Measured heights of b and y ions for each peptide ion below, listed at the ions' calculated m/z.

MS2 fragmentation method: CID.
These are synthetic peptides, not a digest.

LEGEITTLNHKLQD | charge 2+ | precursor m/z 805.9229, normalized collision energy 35
243.134 5 b2+
262.103 5 y2+
300.155 8 b3+
375.187 8 y3+
429.198 20 b4+
434.238 2 y7++
484.762 7 y8++
503.282 24 y4+
535.285 8 y9++
542.282 12 b5+
591.828 21 y10++
618.833 14 b11++
640.341 20 y5+
643.330 10 b6+
656.349 9 y11++
675.375 32 b12++
684.859 97 y12++
739.404 100 b13++
744.377 12 b7+
749.381 29 y13++
754.384 41 y6+
857.461 5 b8+
867.468 22 y7+
968.516 32 y8+
971.504 5 b9+
1069.564 58 y9+
1108.563 16 b10+
1182.648 18 y10+
1236.658 28 b11+
1349.742 18 b12+
1368.712 7 y12+

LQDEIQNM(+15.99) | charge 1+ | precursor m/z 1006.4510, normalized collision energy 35
280.096 2 y2+
357.177 12 b3+
408.155 96 y3+
486.219 42 b4+
521.239 59 y4+
599.304 58 b5+
650.281 11 y5+
727.362 100 b6+
765.308 44 y6+
841.405 95 b7+
893.367 3 y7+

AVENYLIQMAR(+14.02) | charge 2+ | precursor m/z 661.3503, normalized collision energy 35
189.135 4 y1+
260.172 16 y2+
300.155 5 b3+
373.223 1 y6++
391.212 36 y3+
414.198 6 b4+
454.755 2 y7++
511.776 4 y8++
519.271 89 y4+
576.298 40 y9++
577.262 34 b5+
625.832 16 y10++
632.355 100 y5+
690.346 27 b6+
745.439 71 y6+
803.430 36 b7+
908.502 21 y7+
931.488 16 b8+
1022.545 28 y8+
1062.529 20 b9+
1133.566 27 b10+
1151.588 15 y9+

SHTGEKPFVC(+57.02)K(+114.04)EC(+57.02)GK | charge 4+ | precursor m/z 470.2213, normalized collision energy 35
204.134 4 y2+
225.098 15 b2+
320.656 2 b6++
326.146 3 b3+
364.165 16 y3+
368.176 3 y5++
383.167 1 b4+
413.527 20 y9+++
448.192 16 y6++
456.225 100 y10+++
462.559 3 b11+++
492.251 7 b9++
493.208 16 y4+
497.726 3 y7++
499.239 8 y11+++
505.573 6 b12+++
512.210 10 b5+
518.246 13 y12+++
551.929 44 y13+++
558.917 6 b13+++
572.266 14 b10++
577.924 5 b14+++
597.615 2 y14+++
619.786 18 y9++
640.305 5 b6+
683.834 2 y10++
735.345 4 y5+
748.355 1 y11++
895.376 1 y6+

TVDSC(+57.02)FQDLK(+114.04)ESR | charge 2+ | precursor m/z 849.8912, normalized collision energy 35
262.151 8 y2+
316.150 2 b3+
391.194 31 y3+
403.182 2 b4+
495.254 1 y7++
563.213 3 b5+
568.788 4 y8++
633.331 50 y4+
648.804 8 y9++
692.320 44 y10++
710.281 4 b6+
719.319 2 b11++
746.416 37 y5+
749.833 100 y11++
799.367 3 y12++
838.340 6 b7+
861.442 49 y6+
953.367 15 b8+
989.501 40 y7+
1066.451 9 b9+
1136.569 45 y8+
1296.600 14 y9+
1308.589 21 b10+
1383.632 9 y10+
1437.631 9 b11+
1498.659 9 y11+
1524.663 4 b12+

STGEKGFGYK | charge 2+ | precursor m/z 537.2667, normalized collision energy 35
189.087 8 b2+
246.108 1 b3+
310.176 6 y2+
350.195 5 y6++
367.198 13 y3+
375.151 7 b4+
414.716 2 y7++
443.227 100 y8++
493.751 42 y9++
503.246 3 b5+
514.266 8 y4+
560.267 3 b6+
571.287 49 y5+
699.382 30 y6+
707.336 8 b7+
764.357 8 b8+
828.425 8 y7+
885.446 55 y8+
927.421 22 b9+

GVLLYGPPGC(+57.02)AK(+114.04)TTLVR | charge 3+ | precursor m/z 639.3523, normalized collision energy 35
270.181 21 b3+
274.187 1 y2+
383.265 15 b4+
387.271 2 y3+
416.256 3 y6++
451.775 4 y7++
488.319 2 y4+
531.790 1 y8++
546.329 30 b5+
560.301 2 y9++
589.367 6 y5+
603.350 22 b6+
608.827 3 y10++
657.353 67 y11++
664.345 2 b12++
685.864 96 y12++
714.869 1 b13++
765.393 1 b14++
767.396 100 y13++
821.935 2 b15++
823.938 31 y14++
871.469 1 b16++
880.480 17 y15++

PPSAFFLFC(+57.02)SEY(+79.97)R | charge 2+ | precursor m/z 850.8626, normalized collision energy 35
282.145 4 b3+
353.182 10 b4+
418.149 30 y2+
471.165 9 y6++
500.250 16 b5+
527.707 2 y7++
547.191 4 y3+
601.241 2 y8++
634.223 26 y4+
647.319 19 b6+
674.775 2 y9++
710.294 6 y10++
753.810 5 y11++
760.403 32 b7+
794.254 41 y5+
802.336 100 y12++
907.471 15 b8+
941.322 69 y6+
1054.406 55 y7+
1067.502 10 b9+
1154.534 3 b10+
1201.475 49 y8+
1283.577 15 b11+
1348.543 25 y9+
1419.580 10 y10+
1506.612 10 y11+
1526.606 5 b12+
1603.665 8 y12+